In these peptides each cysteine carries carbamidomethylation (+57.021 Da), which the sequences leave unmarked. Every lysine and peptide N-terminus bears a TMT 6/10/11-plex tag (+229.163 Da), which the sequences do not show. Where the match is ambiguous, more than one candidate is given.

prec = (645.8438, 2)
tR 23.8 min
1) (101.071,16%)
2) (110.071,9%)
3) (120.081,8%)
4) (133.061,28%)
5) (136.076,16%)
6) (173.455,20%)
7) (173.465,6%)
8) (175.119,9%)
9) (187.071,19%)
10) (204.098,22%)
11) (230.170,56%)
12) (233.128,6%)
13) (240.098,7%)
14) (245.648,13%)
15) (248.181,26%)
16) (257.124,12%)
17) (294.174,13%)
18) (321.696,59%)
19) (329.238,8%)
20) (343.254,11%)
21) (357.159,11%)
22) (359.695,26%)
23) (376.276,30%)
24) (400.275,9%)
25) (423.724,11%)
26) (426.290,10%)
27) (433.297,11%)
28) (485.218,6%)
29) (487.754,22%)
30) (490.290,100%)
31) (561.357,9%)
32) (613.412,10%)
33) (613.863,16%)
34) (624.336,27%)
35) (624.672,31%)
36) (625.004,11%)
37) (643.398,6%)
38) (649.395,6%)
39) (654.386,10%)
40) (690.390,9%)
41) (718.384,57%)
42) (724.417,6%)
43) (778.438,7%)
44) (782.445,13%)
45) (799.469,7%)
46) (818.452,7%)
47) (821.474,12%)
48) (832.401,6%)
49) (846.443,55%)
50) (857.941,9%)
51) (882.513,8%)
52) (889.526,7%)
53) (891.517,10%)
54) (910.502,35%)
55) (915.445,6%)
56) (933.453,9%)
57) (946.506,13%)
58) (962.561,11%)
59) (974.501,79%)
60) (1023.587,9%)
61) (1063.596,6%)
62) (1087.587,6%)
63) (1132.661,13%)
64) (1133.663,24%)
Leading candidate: LM[+15.9949]PMQQIAN, 0.99
Modified residues: oxidation on M2
Calculated monoisotopic mass: 1289.6675 Da
Precursor mass error: +4.3 ppm
Bonds covered: 7 of 8
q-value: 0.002
Residues the ladder does not order: P3-M4
Peaks accounted for: Imm-Q (101.071), y(1) (133.061), y(2)-NH3 (187.071), y(2) (204.098), whole tag (230.170), b(1) (343.254), PMQ internal (357.159), b(2)-CH4SO (426.290), PMQQ internal (485.218), b(2) (490.290), b(4)-CH4SO (654.386), a(4) (690.390), b(4) (718.384), b(5)-CH4SO (782.445), a(5) (818.452), b(5) (846.443), b(6)-CH4SO (910.502), a(6) (946.506), b(6) (974.501), b(7)-CH4SO (1023.587), b(7) (1087.587)
Likely also present: VALECIK (2+, m/z 645.90): y(1) (376.276), b(2) (400.275), y(3) (649.395), y(4) (778.438), y(5) (891.517), y(6) (962.561)

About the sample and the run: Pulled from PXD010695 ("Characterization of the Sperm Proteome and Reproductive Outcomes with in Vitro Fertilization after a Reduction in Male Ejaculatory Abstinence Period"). The sample under study is from Homo sapiens. The sample: material: sperm from semen; clinical group: normal. Peptides were produced with trypsin as the protease. Instrument and fragmentation method: Orbitrap Fusion, HCD.